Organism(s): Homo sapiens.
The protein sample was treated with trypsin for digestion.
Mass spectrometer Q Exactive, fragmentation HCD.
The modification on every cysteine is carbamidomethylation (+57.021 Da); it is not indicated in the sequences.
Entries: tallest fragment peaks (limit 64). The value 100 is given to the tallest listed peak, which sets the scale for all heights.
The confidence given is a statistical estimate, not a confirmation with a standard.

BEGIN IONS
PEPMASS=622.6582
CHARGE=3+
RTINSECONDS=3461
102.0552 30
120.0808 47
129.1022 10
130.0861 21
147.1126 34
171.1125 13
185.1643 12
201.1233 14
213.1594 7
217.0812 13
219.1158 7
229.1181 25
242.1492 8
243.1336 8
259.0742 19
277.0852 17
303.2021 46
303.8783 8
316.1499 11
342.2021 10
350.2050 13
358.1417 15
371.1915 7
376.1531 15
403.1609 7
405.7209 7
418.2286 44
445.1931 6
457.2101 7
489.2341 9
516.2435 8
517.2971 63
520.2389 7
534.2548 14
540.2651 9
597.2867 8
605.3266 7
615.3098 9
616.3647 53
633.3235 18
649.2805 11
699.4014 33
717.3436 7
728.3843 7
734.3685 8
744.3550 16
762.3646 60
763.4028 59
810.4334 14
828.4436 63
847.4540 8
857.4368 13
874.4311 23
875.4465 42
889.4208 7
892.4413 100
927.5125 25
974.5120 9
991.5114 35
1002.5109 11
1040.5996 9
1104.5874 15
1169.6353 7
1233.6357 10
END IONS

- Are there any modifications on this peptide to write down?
  Yes, report deamidation on Q10 and oxidation on M11.

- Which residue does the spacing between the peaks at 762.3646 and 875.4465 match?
  The distance between the peaks is 113.0819, which fits the residue mass of leucine or isoleucine (L/I), 113.0841.

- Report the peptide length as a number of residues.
  17 residues long.

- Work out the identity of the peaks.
  imm. E 102.0552, imm. F 120.0808, y1-H2O 129.1022, y1-NH3 130.0861, y1 147.1126, b2 171.1125, int. LV-CO 185.1643, int. EV-CO 201.1233, int. LV 213.1594, int. SE 217.0812, int. EV 229.1181, int. EL 243.1336, int. Q[+0.9840]M[+15.9949] 277.0852, y3 303.2021, int. SEV 316.1499, int. VEL 342.2021, int. VVDG 371.1915, int. VQ[+0.9840]M[+15.9949] 376.1531, y4 418.2286, int. SEVE 445.1931, int. LVQ[+0.9840]M[+15.9949] 489.2341, b5-H2O 516.2435, y5 517.2971, b5 534.2548, a6 605.3266, b6-H2O 615.3098, y6 616.3647, b6 633.3235, y7-CH4SO 699.4014, a7 734.3685, b7-H2O 744.3550, b7 762.3646, y7 763.4028, y8-CH4SO 828.4436, a8 847.4540, b8-H2O 857.4368, y8-H2O 874.4311, b8 875.4465, y8 892.4413, y9-CH4SO 927.5125, b9 974.5120, y9 991.5114, y10-CH4SO 1040.5996, y10 1104.5874, y11-CH4SO 1169.6353, y11 1233.6357

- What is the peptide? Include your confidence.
  LGFSEVELVQ[+0.9840]M[+15.9949]VVDGVK, confident, 99%

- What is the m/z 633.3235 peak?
  For m/z 633.3235, the assignment is b6: the first 6 residues (LGFSEV), charge 1+.

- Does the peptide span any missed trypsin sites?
  No, none.

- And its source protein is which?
  Creatine kinase B-type (CKB, P12277), residues 342 to 358.